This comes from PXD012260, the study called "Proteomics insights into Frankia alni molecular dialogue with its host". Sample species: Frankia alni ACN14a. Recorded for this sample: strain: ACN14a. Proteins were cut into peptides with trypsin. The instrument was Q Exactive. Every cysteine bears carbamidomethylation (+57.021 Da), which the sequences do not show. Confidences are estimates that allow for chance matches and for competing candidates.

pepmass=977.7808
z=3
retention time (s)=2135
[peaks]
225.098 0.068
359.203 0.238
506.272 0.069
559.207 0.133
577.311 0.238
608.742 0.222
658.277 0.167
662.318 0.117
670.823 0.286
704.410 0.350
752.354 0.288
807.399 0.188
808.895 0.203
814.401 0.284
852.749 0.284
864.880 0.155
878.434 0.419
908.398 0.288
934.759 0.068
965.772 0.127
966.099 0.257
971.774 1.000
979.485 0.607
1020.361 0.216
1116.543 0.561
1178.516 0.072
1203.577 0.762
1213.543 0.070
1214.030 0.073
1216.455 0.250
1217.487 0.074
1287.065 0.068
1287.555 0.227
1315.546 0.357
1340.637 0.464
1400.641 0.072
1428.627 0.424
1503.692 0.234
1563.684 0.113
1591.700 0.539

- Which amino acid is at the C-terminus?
  Arginine (R)

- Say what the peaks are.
  - y3 +PSR, 359.203
- y4 +F, 506.272
- y5 +A, 577.311
- y7 +TE, 807.399
- y8 +A, 878.434
- y9 +T, 979.485
- y10 +H, 1116.543
- y11 +S, 1203.577
- y12 +H, 1340.637
- y12^2, 670.823
- y13 +Y, 1503.692
- y13^2, 752.354
- y14^2 +I, 808.895
- y24^3, 934.759
- b8, 1020.361
- b9^2 +P, 559.207
- b10^2 +V, 608.742
- b11 +V, 1315.546
- b11^2, 658.277
- b12 +I, 1428.627
- b13 +Y, 1591.700
- b14^2 +H, 864.880
- b15^2 +S, 908.398
- b21^2, 1213.543
- b22^2 +F, 1287.065
- a11, 1287.555
- a12, 1400.641
- parent-H2O^3, 971.774
- internal HS, 225.098

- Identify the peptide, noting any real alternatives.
  EMDDRDEEPVVIYHSHTATEAFPSR [99%]